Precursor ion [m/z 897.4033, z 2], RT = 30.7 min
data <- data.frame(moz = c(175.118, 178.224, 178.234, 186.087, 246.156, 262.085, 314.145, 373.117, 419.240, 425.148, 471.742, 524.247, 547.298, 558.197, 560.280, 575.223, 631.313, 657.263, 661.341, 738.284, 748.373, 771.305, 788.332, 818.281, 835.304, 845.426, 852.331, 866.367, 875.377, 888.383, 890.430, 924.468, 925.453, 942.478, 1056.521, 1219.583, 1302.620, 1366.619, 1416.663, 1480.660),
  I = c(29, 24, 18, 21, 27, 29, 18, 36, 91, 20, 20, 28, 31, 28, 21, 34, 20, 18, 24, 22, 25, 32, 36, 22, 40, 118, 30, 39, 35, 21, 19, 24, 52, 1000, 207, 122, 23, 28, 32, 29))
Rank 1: GQQNM[Oxidation]YNPPSNQPFR
Reliability: 99%
Modifications: oxidation on M5
Monoisotopic mass: 1792.7951 Da
Error: -1.7 ppm
Explained intensity: 87%
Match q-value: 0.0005
Source protein: Uncharacterized protein (A0A8W8L3U2)
Location: 195-209
Neutral mass: 1792.792 Da
Residues the ladder does not order: G1-Q2, P13-F14
Fragment ions:
175.118	y1
186.087	b2
262.085	internal NM[Oxidation]
314.145	b3
419.240	y3
425.148	internal NM[Oxidation]Y
471.742	y8(2+)
524.247	internal PPSNQ
547.298	y4
558.197	b5-17
575.223	b5
661.341	y5
738.284	b6
748.373	y6
788.332	b7-64
835.304	b7-17
845.426	y7
852.331	b7
924.468	y8-18
925.453	y8-17
942.478	y8
1056.521	y9
1219.583	y10
1302.620	y11-64
1366.619	y11
1416.663	y12-64
1480.660	y12

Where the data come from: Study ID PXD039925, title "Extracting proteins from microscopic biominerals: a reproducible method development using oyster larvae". Organism of origin: Magallana hongkongensis. Experimental condition: material: larval shell; time: larva. The protein sample was treated with trypsin for digestion. For these measurements the instrument was Orbitrap Fusion Lumos and fragmentation was done by HCD.